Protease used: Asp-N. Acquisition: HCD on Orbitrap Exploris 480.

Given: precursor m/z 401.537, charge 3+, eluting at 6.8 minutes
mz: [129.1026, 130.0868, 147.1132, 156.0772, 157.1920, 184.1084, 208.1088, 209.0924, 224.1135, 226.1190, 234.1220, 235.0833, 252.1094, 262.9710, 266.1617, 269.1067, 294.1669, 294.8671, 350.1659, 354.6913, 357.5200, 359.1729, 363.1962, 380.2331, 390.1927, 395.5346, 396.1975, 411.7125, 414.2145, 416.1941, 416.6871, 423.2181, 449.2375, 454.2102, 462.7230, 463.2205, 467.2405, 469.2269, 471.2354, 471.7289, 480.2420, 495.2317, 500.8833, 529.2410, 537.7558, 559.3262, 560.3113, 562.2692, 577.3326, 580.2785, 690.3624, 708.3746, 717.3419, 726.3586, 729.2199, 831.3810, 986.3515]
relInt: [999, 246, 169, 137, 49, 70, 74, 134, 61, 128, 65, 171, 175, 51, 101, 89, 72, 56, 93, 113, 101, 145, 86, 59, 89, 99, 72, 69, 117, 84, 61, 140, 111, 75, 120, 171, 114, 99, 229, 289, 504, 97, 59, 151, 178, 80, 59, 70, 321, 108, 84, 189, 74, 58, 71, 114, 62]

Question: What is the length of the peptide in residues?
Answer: Residues: 9.

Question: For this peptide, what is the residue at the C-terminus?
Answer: Lysine (K).

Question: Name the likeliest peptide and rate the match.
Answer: DKNHMHRHK (98%)

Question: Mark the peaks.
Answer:
ion	m/z
y1-H2O	129.1026
y1-NH3	130.0868
y1	147.1132
b2-H2O	226.1190
y2-H2O	266.1617
y5++	354.6913
y8+++	363.1962
parent-H2O+++	395.5346
y6++	423.2181
a4	467.2405
y7-NH3++	471.7289
y7++	480.2420
b4	495.2317
y4-H2O	559.3262
y4-NH3	560.3113
int(HMHR)	562.2692
y4	577.3326
y5	708.3746